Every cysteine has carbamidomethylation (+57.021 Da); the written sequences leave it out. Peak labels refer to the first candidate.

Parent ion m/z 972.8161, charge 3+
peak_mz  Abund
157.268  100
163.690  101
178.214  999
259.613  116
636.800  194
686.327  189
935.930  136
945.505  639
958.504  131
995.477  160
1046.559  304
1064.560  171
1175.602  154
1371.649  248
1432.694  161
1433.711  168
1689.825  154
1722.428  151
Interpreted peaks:
| m/z | ion |
|---|---|
| 945.505 | y8+ |
| 1046.559 | y9+ +T |
| 1175.602 | y10+ +E |
| 1432.694 | y12+ +EQ |
| 636.800 | b12++ |
| 1371.649 | b13+ +V |
| 686.327 | b13++ |
| 935.930 | b17++ |
| 995.477 | b10-H2O+ |
Possible sequences:
1. SSVSHSVLSEMQVIEQETPVSAK(gg)SSR (confidence 60%)
Measured neutral mass: 2915.426 Da

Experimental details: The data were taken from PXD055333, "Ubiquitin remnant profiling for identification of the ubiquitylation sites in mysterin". The sample comes from Homo sapiens. Conditions of this sample: strain: HEK293T; material: cells; genotype: mysterin RING finger mutant (H4014N) overexpression; extract: K-ε-GG ubiquitin remnant peptide enrichment. The proteins underwent trypsin digestion. Which instrument and fragmentation? Orbitrap Fusion Lumos and HCD.